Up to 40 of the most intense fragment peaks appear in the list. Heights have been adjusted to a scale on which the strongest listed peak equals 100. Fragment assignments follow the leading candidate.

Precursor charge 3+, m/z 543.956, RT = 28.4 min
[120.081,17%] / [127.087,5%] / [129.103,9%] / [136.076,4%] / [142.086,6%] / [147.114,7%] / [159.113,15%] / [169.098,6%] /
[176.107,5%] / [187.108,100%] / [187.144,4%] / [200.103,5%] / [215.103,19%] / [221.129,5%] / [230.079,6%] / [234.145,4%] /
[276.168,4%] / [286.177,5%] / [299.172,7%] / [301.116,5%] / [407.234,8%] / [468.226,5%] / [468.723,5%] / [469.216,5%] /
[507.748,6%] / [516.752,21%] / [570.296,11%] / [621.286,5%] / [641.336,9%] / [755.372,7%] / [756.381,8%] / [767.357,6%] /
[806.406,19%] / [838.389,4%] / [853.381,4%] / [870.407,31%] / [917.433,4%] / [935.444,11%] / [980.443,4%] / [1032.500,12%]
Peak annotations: 147.114: y(1) | 234.145: y(2) | 767.357: y(8) | 838.389: y(9) | 935.444: y(10) | 468.226: y(10)++ | 1032.500: y(11) | 516.752: y(11)++ | 187.108: b(2) | 286.177: b(3) | 129.103: y(1)-H2O | 917.433: y(10)-H2O | 507.748: y(11)-H2O++ | 169.098: b(2)-H2O | 159.113: a(2) | 200.103: int AQ | 299.172: int VAQ
Putative IDs:
- SVVAQIPPATSNGSSSK | confident, 99%
Modified residues: none | Molecular formula: C68H116N20O26 | Cleavages seen: 8 of 16 | Protein match: Serine/threonine-protein phosphatase 4 regulatory subunit 3B (PPP4R3B, Q5MIZ7)

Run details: Material from Homo sapiens was analysed. Proteolysis: trypsin. Fragmentation | HCD.